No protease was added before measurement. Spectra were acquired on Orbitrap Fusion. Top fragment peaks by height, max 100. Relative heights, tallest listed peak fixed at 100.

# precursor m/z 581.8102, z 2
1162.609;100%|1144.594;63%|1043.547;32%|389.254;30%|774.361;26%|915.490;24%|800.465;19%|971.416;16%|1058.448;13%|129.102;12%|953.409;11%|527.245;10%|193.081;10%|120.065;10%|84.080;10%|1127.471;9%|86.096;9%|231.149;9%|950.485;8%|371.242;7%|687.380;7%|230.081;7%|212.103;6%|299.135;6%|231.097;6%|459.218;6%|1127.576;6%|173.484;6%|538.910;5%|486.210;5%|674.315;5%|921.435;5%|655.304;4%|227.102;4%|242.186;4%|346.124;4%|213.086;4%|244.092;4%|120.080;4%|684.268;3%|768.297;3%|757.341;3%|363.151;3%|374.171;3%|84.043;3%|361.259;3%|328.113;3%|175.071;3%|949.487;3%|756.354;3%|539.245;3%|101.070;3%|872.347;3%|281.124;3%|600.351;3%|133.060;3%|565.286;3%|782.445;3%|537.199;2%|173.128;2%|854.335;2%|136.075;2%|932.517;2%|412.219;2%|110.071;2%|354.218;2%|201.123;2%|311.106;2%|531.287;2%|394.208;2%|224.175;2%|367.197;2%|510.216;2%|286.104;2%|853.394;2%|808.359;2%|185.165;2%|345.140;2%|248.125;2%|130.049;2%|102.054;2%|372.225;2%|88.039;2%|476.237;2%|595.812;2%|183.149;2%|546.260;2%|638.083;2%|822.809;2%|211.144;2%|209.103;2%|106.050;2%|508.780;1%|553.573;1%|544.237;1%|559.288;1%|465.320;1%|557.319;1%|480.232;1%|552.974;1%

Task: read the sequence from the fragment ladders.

Precursor m/z = 581.8102, charge = 2+, neutral mass = 1161.606 Da.

y-ion series, C-terminus onward, starting at 19.018 (water plus a proton):
y1 120.065: +101.047 = T
y2 248.125: +128.060 = Q
y3 363.151: +115.026 = D
y4 476.237: +113.086 = L/I
y 774.361: +298.124 = a gap that this step does not resolve
y 921.435: +147.074 = F
From the final y ion to the whole peptide (MH+): 241.18 = a gap that fits K + L/I (order open)

b ladder, starting at 1.007 for a proton, read from the N-terminus:
b2 242.186: +241.179 = a gap that fits K + L/I (order open)
b3 389.254: +147.068 = F
b5 600.351: +211.097 = a gap that fits N + P (order open)
b6 687.380: +87.029 = S
b7 800.465: +113.085 = L/I
b8 915.490: +115.025 = D
b9 1043.547: +128.057 = Q
End of the b ladder to MH+ - H2O: 101.06 = T

Sequence with mass gaps: <gap 241.179>F<gap 211.097>SLDQT. I and L are not distinguished.

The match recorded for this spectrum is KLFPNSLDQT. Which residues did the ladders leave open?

241.179 Da is KL, whose residues add up to 241.179.
211.097 Da is PN, whose residues add up to 211.096.
Its calculated mass is 1161.603 Da, and the precursor gives 1161.606.

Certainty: very strong
Ion assignments: 84.04 imm(Q-NH3), 84.08 imm(K-NH3), 86.10 imm(L/I), 88.04 imm(D), 101.07 imm(Q), 102.05 y1-H2O, 120.07 y1, 120.08 imm(F), 224.18 b2-H2O, 231.10 y2-NH3, 242.19 b2, 248.13 y2, 281.12 internal-PNS-H2O, 299.14 internal-PNS, 345.14 y3-H2O, 346.12 y3-NH3, 361.26 a3, 363.15 y3, 371.24 b3-H2O, 372.23 b3-NH3, 389.25 b3, 412.22 internal-PNSL, 476.24 y4, 527.25 internal-PNSLD, 600.35 b5, 655.30 internal-PNSLDQ, 687.38 b6, 756.35 y7-H2O, 757.34 y7-NH3, 774.36 y7, 782.45 b7-H2O, 800.47 b7, 915.49 b8, 921.44 y8, 1043.55 b9, 1162.61 prec